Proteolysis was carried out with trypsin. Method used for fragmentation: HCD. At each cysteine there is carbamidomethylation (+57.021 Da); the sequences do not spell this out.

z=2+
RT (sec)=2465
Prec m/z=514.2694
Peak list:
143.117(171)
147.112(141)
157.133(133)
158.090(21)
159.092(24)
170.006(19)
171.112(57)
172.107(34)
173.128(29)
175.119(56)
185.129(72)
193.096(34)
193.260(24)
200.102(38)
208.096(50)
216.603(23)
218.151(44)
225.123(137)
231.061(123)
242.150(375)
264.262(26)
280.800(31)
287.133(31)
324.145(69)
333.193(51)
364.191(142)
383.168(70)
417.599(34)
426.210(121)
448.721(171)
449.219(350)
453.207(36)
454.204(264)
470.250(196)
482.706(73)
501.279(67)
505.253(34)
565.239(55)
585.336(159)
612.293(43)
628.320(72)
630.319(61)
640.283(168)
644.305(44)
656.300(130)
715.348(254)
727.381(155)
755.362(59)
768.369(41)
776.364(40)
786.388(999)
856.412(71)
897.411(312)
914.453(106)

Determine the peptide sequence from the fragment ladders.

Neutral precursor mass: 1026.524 Da, from m/z 514.2694 at charge 2+.

From a start of water plus a proton (19.018), the y ions read from the C-terminal end:
y1 147.112: +128.094 = K
y2 333.193: +186.081 = W
y3 470.250: +137.057 = H
y5 628.320: +158.070 = possibly A + S, or G + T
y6 715.348: +87.028 = S
y7 786.388: +71.040 = A
y8 914.453: +128.065 = Q
Last y -> MH+ (whole peptide): 113.08 = L/I

These steps get as far as LQAS[gap 158.070]HWK, leaving the gaps open. Each L may be isoleucine.

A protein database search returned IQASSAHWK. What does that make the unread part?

The gap of 158.070 is SA, calculated 158.069.
Total: 1026.525 Da calculated, 1026.524 Da from the precursor.

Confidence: 99%
Annotated peaks: 147.112: y1 | 159.092: imm. W | 172.107: int. QA-CO | 200.102: int. QA | 225.123: b2-NH3 | 242.150: b2 | 287.133: int. QAS | 324.145: int. HW | 333.193: y2 | 383.168: int. SSAH | 448.721: y8-H2O^2+ | 449.219: y8-NH3^2+ | 470.250: y3 | 628.320: y5 | 715.348: y6 | 768.369: y7-H2O | 786.388: y7 | 897.411: y8-NH3 | 914.453: y8